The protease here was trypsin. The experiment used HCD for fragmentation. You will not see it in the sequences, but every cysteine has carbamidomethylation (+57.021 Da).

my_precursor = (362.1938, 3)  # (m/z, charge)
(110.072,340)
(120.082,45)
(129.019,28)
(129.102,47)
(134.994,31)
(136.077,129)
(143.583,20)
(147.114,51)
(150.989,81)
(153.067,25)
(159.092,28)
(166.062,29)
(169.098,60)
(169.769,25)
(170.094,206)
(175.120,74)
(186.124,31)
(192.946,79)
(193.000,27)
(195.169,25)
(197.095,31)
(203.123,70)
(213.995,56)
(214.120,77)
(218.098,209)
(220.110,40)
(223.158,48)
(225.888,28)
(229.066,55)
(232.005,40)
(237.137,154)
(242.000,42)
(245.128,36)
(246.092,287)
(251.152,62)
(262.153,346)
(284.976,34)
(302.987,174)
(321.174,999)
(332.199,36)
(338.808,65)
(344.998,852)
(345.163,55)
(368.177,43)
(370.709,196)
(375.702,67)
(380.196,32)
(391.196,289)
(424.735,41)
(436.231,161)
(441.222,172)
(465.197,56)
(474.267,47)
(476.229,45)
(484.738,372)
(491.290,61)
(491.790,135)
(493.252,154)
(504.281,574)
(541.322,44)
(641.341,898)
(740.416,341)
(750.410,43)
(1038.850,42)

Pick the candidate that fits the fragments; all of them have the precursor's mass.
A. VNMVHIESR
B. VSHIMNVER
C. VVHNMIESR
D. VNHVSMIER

Answer: A

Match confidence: very high
Ion assignments: 321.174 (y5^2+); 641.341 (y5); 504.281 (y4); 484.738 (y8-17^2+); 262.153 (y2); 740.416 (y6); 110.072 (imm. H); 391.196 (y3); 246.092 (internal NM); 218.098 (internal NM-28); 370.709 (y6^2+); 436.231 (y7^2+); 237.137 (internal VH); 493.252 (y8^2+); 214.120 (b2); 175.120 (y1); 251.152 (internal HI); 345.163 (b3); 223.158 (internal HI-28); 368.177 (internal MVH); 245.128 (y2-17); 380.196 (internal HIE); 186.124 (a2); 197.095 (b2-17)